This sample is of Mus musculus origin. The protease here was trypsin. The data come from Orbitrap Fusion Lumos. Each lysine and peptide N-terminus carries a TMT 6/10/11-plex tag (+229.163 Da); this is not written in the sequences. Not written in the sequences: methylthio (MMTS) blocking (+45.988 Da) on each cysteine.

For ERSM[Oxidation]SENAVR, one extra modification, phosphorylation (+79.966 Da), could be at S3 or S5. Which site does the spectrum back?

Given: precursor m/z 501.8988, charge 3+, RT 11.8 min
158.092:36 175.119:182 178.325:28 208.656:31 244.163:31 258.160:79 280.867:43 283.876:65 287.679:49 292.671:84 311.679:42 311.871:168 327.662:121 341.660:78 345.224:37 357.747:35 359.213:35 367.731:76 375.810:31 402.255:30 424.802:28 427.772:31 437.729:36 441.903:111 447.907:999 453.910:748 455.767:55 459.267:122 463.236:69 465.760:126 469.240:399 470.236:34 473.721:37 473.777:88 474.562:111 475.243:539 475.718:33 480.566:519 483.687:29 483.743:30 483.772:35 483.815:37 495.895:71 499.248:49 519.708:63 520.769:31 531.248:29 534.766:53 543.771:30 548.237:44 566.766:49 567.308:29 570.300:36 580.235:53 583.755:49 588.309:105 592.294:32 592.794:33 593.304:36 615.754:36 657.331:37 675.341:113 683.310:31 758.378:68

The answer is S3, corresponding to ERS[Phospho]M[Oxidation]SENAVR. Fits S3, not S5: b(3)++ at 341.660 and y(6) at 675.341.

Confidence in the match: very high, 98%
Fragment assignments: 158.092 = y(1)-NH3, 175.119 = y(1), 258.160 = b(2)++, 292.671 = b(3)-H3PO4++, 341.660 = b(3)++, 345.224 = y(3), 359.213 = b(1), 459.267 = y(4), 469.240 = parent-H3PO4+++, 480.566 = parent-CH4SO+++, 495.895 = parent-H2O+++, 531.248 = b(7)-H3PO4++, 566.766 = b(8)-H3PO4++, 570.300 = y(5)-H2O, 580.235 = b(7)++, 588.309 = y(5), 615.754 = b(8)++, 657.331 = y(6)-H2O, 675.341 = y(6), 758.378 = y(7)-CH4SO